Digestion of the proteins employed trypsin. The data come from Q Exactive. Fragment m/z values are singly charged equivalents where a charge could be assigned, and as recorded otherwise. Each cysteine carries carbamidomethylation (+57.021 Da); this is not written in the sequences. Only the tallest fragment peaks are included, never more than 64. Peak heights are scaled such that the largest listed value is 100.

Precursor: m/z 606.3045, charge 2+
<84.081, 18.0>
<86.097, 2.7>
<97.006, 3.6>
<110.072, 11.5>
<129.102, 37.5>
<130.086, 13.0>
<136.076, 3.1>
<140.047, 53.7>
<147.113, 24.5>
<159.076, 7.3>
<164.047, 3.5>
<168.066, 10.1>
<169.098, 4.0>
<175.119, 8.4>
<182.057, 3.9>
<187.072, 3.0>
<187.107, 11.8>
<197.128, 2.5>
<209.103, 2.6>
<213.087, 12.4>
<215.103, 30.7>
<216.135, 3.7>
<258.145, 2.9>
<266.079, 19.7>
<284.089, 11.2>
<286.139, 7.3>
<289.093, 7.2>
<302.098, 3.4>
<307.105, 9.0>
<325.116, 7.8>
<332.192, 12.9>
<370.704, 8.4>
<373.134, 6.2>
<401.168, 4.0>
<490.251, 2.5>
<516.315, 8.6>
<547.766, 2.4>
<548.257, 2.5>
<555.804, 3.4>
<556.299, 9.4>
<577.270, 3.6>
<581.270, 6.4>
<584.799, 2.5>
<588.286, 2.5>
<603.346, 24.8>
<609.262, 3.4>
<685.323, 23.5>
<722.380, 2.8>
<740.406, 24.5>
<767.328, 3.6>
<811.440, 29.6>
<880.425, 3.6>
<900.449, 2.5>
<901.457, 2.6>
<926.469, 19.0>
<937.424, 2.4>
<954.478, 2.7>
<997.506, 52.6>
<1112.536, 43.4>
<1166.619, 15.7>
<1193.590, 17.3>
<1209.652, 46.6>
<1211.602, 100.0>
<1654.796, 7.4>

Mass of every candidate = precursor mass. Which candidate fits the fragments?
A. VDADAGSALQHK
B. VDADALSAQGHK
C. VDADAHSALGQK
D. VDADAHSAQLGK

Candidate C. b and y ions matched in the spectrum: 10 for A, 10 for B, 16 for C and 14 for D.

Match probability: 99%
Fragment matches: y1 147.113, y3 332.192, y5 516.315, y6 603.346, y7 740.406, y7^2+ 370.704, y8 811.440, y9 926.469, y10 997.506, y11 1112.536, b2 215.103, b3 286.139, b4 401.168, b6 609.262, b8 767.328, b9 880.425, y1-H2O 129.102, y1-NH3 130.086, y10-H2O^2+ 490.251, y11-H2O^2+ 547.766, y11-NH3^2+ 548.257, a2 187.107, a3 258.145, a6 581.270, precursor 1211.602, internal SA 159.076, internal DA 187.072, internal AH 209.103, internal DAD 302.098, internal DADA 373.134, imm(K-NH3) 84.081, imm(L/I) 86.097, imm(H) 110.072